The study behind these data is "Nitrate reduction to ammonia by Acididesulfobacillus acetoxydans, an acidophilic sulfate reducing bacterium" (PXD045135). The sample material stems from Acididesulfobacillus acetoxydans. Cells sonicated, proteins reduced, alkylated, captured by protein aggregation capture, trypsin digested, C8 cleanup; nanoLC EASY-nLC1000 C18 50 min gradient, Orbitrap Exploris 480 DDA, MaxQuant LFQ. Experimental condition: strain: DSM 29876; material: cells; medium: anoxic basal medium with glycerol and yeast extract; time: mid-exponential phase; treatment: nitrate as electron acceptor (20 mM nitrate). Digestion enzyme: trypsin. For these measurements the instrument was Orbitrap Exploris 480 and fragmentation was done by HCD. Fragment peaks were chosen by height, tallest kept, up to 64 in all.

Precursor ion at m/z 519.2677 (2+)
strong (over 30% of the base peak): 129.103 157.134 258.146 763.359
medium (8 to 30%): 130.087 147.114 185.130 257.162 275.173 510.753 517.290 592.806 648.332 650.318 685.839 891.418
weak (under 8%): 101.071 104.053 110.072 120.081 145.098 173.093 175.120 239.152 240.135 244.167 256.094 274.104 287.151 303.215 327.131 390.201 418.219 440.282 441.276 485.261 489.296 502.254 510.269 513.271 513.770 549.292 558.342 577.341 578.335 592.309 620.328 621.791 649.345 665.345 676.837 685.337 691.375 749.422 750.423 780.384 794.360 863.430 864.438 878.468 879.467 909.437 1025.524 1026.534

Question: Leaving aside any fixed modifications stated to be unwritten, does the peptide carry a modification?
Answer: None to report.

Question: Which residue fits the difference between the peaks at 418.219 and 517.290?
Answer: The spacing of 99.071 matches valine (V), whose residue mass is 99.068.

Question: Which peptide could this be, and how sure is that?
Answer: FRNVMDQK, almost certain, 99%

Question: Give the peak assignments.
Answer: 101.07: imm(Q) | 104.05: imm(M) | 120.08: imm(F) | 129.10: y1-H2O | 130.09: y1-NH3 | 147.11: y1 | 257.16: y2-H2O | 258.15: y2-NH3 | 275.17: y2 | 287.15: b2-NH3 | 390.20: y3 | 418.22: b3 | 489.30: a4 | 510.75: prec-NH3++ | 517.29: b4 | 648.33: b5 | 763.36: b6 | 863.43: a7 | 891.42: b7